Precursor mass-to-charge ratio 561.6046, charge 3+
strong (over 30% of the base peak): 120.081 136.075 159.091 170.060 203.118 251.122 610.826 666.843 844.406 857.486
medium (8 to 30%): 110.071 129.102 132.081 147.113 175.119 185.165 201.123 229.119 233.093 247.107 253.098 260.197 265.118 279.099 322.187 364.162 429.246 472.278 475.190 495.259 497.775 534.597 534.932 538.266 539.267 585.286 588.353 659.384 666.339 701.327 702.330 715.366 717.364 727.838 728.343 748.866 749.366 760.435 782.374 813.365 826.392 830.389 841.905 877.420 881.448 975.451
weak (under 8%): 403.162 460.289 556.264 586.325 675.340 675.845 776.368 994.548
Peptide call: WM(+15.99)EPEHPTAQTAIR
Estimated confidence: 0.99
Modifications: oxidation on M2; Formula: C73H111N21O23S; Precursor mass error: +2.2 ppm; Bonds covered: 10 of 13; Observed mass: 1681.792 Da
Annotation: 110.07: Imm-H; 159.09: Imm-W; 175.12: y1; 364.16: internal PEH; 429.25: y8(2+); 460.29: y4; 497.78: y9(2+); 588.35: y5; 610.83: y11(2+); 659.38: y6; 666.34: y12-H2O(2+); 666.84: y12-NH3(2+); 675.34: y12(2+); 675.85: y12(2+) 13C; 748.87: y13(2+); 749.37: y13(2+) 13C; 760.44: y7; 841.91: precursor(2+); 857.49: y8; 994.55: y9

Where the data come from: This sample is of Toxoplasma gondii ME49 origin. Sample conditions: strain: ME49; extract: in-gel tryptic digest. Protease: trypsin. Mass spectrometer: Orbitrap Eclipse.